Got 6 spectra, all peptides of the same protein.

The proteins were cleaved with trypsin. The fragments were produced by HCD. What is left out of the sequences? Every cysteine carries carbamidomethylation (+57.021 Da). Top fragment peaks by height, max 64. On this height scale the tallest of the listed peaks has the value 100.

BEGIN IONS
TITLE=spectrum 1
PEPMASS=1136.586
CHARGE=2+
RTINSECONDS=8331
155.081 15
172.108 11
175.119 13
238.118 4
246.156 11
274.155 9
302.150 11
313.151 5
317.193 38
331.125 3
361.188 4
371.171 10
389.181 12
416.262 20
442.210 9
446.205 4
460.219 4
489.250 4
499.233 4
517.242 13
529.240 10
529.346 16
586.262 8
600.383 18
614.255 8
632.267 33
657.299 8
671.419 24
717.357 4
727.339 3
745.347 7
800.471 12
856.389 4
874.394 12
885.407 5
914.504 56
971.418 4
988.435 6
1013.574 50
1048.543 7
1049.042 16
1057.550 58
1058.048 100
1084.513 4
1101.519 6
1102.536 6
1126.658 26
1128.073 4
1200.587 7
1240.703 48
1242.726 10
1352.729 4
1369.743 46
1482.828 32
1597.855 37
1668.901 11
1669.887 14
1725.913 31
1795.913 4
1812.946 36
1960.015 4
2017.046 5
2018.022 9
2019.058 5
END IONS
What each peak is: 1058.048 -> y21^2 M+1; 1057.550 -> y21^2; 914.504 -> y9; 1013.574 -> y10; 1240.703 -> y12; 1369.743 -> y13; 317.193 -> y3; 1597.855 -> y15; 1812.946 -> y18; 1482.828 -> y14; 1725.913 -> y17; 1126.658 -> y11; 671.419 -> y7; 416.262 -> y4; 600.383 -> y6; 529.346 -> y5; 1049.042 -> y21-17^2; 155.081 -> internal-PG; 517.242 -> internal-PGFSGA; 175.119 -> y1; 389.181 -> internal-PGFS; 246.156 -> y2; 302.150 -> internal-PGF; 1668.901 -> y16; 529.240 -> b6-18; 442.210 -> b5-18; 586.262 -> b7-18; 657.299 -> b8-18; 1048.543 -> y21-18^2; 313.151 -> b4; 885.407 -> b10-18; 2017.046 -> y20; 1352.729 -> y13-17; 1960.015 -> y19; 238.118 -> b3-18; 446.205 -> internal-PGFSG; 1128.073 -> parent-17^2; 460.219 -> b5; 1795.913 -> y18-17; 331.125 -> internal-SGAD
Match: GTPGFSGADLENLVNEAALVAAR, 99%

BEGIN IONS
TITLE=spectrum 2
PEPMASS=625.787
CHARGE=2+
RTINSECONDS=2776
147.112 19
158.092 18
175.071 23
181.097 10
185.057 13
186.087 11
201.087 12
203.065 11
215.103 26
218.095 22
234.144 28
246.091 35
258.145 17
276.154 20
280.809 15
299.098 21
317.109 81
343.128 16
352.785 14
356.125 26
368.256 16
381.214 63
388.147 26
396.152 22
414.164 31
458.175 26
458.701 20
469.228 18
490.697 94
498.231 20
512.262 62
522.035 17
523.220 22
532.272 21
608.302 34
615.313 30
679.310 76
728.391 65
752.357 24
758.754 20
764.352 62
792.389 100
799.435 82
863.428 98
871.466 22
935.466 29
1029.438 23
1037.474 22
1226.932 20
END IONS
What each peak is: 792.389 -> y7; 863.428 -> y8; 799.435 -> y8-64; 317.109 -> b3; 679.310 -> y6; 728.391 -> y7-64; 615.313 -> y6-64; 388.147 -> b4; 175.071 -> a2; 299.098 -> b3-18; 532.272 -> y5; 276.154 -> y2; 147.112 -> y1; 258.145 -> y2-18; 185.057 -> b2-18; 203.065 -> b2
Match: DSNAAIM(+15.99)NAAEK, 99%

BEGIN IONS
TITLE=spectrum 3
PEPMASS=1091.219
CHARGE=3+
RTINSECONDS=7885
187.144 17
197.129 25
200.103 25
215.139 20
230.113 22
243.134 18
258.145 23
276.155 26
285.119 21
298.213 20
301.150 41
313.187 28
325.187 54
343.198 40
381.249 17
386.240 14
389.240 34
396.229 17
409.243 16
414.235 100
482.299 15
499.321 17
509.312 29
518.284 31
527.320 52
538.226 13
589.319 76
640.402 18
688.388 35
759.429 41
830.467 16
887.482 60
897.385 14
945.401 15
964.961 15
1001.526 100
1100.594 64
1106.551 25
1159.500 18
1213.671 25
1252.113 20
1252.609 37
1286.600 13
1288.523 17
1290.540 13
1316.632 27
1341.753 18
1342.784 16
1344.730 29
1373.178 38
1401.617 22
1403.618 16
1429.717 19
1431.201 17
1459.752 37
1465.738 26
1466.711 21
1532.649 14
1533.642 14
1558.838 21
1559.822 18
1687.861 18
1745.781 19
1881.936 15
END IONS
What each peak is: 1001.526 -> y10; 414.235 -> b4; 589.319 -> y5; 1100.594 -> y11; 887.482 -> y9; 325.187 -> b3-18; 527.320 -> b5; 759.429 -> y7; 301.150 -> internal-TQA; 343.198 -> b3; 1373.178 -> y25^2; 1459.752 -> y14; 1252.609 -> y23^2 M+1; 688.388 -> y6; 389.240 -> y3; 518.284 -> y4; 1344.730 -> y13; 509.312 -> b5-18; 313.187 -> internal-QAL; 1316.632 -> y24^2; 276.155 -> y2; 197.129 -> b2-18; 1213.671 -> y12; 200.103 -> internal-QA; 258.145 -> y2-18; 230.113 -> internal-TQ; 1558.838 -> y15; 1252.113 -> y23^2; 215.139 -> b2; 298.213 -> internal-ALL; 1429.717 -> y26^2; 640.402 -> b6; 243.134 -> internal-LE; 1687.861 -> y16; 396.229 -> b4-18; 499.321 -> a5; 187.144 -> a2; 830.467 -> y8; 1881.936 -> y18; 386.240 -> a4
Match: LTQALLEYETIDGHEVDMLVNGAAVAEIEK, 99%

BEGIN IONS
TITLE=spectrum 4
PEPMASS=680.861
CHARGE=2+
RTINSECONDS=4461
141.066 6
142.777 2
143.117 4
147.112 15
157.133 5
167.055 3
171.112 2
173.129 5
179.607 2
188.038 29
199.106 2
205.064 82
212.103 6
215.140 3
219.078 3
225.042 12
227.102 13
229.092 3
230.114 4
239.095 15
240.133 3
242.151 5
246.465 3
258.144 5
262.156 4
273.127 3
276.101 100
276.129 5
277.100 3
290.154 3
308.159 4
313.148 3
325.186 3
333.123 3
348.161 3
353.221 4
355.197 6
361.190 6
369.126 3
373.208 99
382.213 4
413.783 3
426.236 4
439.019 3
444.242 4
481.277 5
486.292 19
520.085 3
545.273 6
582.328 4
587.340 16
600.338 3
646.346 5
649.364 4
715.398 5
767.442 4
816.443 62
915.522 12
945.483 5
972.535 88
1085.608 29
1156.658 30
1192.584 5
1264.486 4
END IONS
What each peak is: 276.101 -> b3; 373.208 -> y3; 972.535 -> y9; 205.064 -> b2; 816.443 -> y7; 1156.658 -> y11; 1085.608 -> y10; 486.292 -> y4; 587.340 -> y5; 147.112 -> y1; 227.102 -> internal-PE; 915.522 -> y8; 355.197 -> y3-18; 141.066 -> b2-64; 212.103 -> b3-64; 545.273 -> b6; 481.277 -> b6-64; 258.144 -> y2-18; 715.398 -> y6; 242.151 -> internal-ALG; 143.117 -> internal-LG-28; 444.242 -> internal-TQTL; 230.114 -> internal-TQ; 582.328 -> b7-64; 219.078 -> internal-M(+15.99)A; 325.186 -> b4-64; 215.140 -> internal-TL; 199.106 -> internal-PE-28; 171.112 -> internal-LG
Match: GM(+15.99)ALGVTQTLPEK, 99%

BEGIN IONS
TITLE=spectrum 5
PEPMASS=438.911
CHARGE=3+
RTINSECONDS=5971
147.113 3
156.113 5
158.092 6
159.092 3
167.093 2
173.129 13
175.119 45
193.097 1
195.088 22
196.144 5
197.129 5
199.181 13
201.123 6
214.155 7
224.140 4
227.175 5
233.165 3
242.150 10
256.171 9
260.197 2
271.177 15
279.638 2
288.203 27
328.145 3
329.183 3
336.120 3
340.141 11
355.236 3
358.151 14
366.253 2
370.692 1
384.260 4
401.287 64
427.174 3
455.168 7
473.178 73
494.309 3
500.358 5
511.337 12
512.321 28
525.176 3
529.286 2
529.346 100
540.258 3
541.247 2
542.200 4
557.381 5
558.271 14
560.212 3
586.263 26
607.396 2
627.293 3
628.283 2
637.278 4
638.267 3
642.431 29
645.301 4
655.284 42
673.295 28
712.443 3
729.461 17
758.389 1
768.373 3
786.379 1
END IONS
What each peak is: 529.346 -> y4; 473.178 -> b4; 401.287 -> y3; 175.119 -> y1; 655.284 -> b6-18; 642.431 -> y5; 512.321 -> y4-17; 673.295 -> b6; 288.203 -> y2; 586.263 -> b5; 195.088 -> b2; 729.461 -> y6; 271.177 -> y2-17; 358.151 -> b3; 558.271 -> a5; 199.181 -> internal-IL-28; 173.129 -> internal-IS-28; 511.337 -> y4-18; 340.141 -> b3-18; 242.150 -> internal-IQ; 214.155 -> internal-IQ-28; 455.168 -> b4-18; 158.092 -> y1-17; 201.123 -> internal-IS; 227.175 -> internal-IL; 384.260 -> y3-17; 645.301 -> a6; 329.183 -> internal-SIQ; 336.120 -> internal-GYD; 355.236 -> internal-IQI; 328.145 -> b6-18^2; 712.443 -> y6-17; 768.373 -> b7-18; 167.093 -> a2; 758.389 -> a7; 786.379 -> b7
Match: HGYDISIQILR, 99%

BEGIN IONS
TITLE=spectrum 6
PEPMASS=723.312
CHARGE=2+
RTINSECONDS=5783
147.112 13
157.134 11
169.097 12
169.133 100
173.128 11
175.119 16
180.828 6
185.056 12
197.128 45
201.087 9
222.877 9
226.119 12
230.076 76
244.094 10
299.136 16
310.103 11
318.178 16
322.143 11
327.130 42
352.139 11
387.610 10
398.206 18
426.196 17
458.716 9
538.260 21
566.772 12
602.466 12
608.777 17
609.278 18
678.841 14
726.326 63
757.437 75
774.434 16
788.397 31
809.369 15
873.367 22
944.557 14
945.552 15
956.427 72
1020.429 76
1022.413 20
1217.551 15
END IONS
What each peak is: 230.076 -> b2; 1020.429 -> y9; 956.427 -> y9-64; 726.326 -> y7; 327.130 -> b3; 873.367 -> y8; 538.260 -> y5; 609.278 -> y11^2 M+1; 398.206 -> a4; 426.196 -> b4; 608.777 -> y11^2; 318.178 -> y3; 299.136 -> a3; 147.112 -> y1; 310.103 -> b3-17
Match: DNPVFM(+15.99)GMGYGNK, 98%

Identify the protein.
ATP-dependent zinc metalloprotease FtsH 1 (ftsH1, Q6MLS7, Bdellovibrio bacteriovorus).

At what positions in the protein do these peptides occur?
GTPGFSGADLENLVNEAALVAAR (363-385), GMALGVTQTLPEK (451-463), DNPVFMGMGYGNK (530-542), HGYDISIQILR (564-574), LTQALLEYETIDGHEVDMLVNGAAVAEIEK (583-612), DSNAAIMNAAEK (619-630).

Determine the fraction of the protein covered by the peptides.
16% of the protein: 102 of 645 residues.